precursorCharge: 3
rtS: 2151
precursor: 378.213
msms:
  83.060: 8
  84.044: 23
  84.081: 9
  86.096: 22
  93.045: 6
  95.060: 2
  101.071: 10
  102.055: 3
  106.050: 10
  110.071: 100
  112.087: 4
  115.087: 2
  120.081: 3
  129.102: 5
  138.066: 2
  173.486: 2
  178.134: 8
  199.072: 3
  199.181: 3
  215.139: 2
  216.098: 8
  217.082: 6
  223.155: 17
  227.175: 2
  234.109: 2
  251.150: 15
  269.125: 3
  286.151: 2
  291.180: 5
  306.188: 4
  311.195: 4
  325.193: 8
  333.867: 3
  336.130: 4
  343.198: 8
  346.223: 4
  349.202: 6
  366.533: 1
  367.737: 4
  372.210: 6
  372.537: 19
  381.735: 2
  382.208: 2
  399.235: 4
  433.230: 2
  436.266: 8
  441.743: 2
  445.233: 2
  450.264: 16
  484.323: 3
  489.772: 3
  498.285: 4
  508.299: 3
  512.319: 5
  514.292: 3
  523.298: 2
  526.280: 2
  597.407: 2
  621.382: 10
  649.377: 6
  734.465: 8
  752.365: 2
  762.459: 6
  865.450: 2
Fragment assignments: y1+ 106.050 | y2+ 234.109 | y7++ 441.743 | y8++ 498.285 | b2+ 251.150 | b5+ 649.377 | b5++ 325.193 | b6+ 762.459 | b6++ 381.735 | b7++ 450.264 | b8++ 514.292 | y2-H2O+ 216.098 | y2-NH3+ 217.082 | y6-NH3+ 752.365 | y7-NH3+ 865.450 | y7-NH3++ 433.230 | y8-NH3++ 489.772 | b3-H2O+ 346.223 | a2+ 223.155 | a5+ 621.382 | a6+ 734.465 | p-H2O+++ 372.210 | p-NH3+++ 372.537 | int. LL-CO 199.181 | int. LL 227.175 | int. ER 286.151 | int. LER 399.235 | int. LLER 512.319 | imm. E-H2O 84.044 | imm. L/I 86.096 | imm. Q 101.071 | imm. E 102.055 | imm. H 110.071 | imm. R-NH3 112.087
ID: HLLERLHQS (99%)
PTMs: none; Intensity explained: 74%; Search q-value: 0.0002; Source protein: GPI-anchor transamidase component GPAA1 (GPAA1, O43292); Position in protein: 348-356; Species: Homo sapiens; Measured neutral mass: 1131.617 Da

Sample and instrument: Organism(s): Homo sapiens. No protease digestion was performed before the peptides were measured. Mass spectrometer: Orbitrap Fusion. Fragmentation method: HCD.